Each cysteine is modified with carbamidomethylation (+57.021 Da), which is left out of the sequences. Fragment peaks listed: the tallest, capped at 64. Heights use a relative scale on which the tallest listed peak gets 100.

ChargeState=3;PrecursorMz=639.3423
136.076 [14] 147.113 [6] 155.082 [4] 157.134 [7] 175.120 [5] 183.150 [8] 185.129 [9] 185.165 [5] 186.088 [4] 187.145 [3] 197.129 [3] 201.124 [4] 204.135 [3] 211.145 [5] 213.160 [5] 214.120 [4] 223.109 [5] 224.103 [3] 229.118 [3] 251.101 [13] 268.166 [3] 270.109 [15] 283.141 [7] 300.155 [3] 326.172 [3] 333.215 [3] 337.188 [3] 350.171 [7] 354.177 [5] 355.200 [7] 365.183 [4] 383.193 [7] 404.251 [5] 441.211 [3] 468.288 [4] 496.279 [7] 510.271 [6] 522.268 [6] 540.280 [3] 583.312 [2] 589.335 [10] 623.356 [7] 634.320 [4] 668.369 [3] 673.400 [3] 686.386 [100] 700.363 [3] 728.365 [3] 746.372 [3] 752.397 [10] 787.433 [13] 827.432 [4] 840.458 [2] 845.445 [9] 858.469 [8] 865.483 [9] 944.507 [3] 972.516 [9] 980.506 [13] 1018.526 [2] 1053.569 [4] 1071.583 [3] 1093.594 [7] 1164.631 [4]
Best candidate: DGPLLSYVVNATPGQASVK (firm)
Modifications: none; Elemental formula: C85H138N22O28; Precursor mass error: -0.0 ppm; Intensity explained: 67%; Cleavages seen: 14 of 18; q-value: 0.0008; Neutral mass: 1915.005 Da; Cleavage: one end was not made by the enzyme; Residues whose order the peaks leave open: D1-P3, G14-Q15, S17-V18
Interpreted peaks: {"y7+": 686.39, "b3+": 270.11, "immonium Y": 136.08, "y8+": 787.43, "y6+": 589.34, "y10+": 972.52, "b8+": 845.45, "y9+": 858.47, "PL-CO internal": 183.15, "PGQ internal": 283.14, "a4+": 355.20, "SYV internal": 350.17, "b5+": 496.28, "b4+": 383.19, "y1+": 147.11, "PL internal": 211.15, "PGQA internal": 354.18, "y4+": 404.25, "VN internal": 214.12, "b4-H2O+": 365.18, "b8-H2O+": 827.43, "LS internal": 201.12, "y11-H2O+": 1053.57, "GP internal": 155.08, "NA internal": 186.09, "b7-H2O+": 728.37, "PGQAS internal": 441.21, "b9+": 944.51, "b7+": 746.37, "y3+": 333.22, "GPL internal": 268.17, "PGQASV internal": 540.28, "y11+": 1071.58, "y7-H2O+": 668.37, "b6+": 583.31, "y9-H2O+": 840.46}

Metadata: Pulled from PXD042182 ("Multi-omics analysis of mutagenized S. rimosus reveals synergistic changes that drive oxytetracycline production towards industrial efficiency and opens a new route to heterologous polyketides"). Sample origin: Streptomyces rimosus subsp. rimosus. Sample conditions: material: cells. Enzymatic digestion was performed using trypsin. Acquired on Q Exactive HF. Processing: isotope clusters collapsed and converted to charge 1; other peaks left as measured.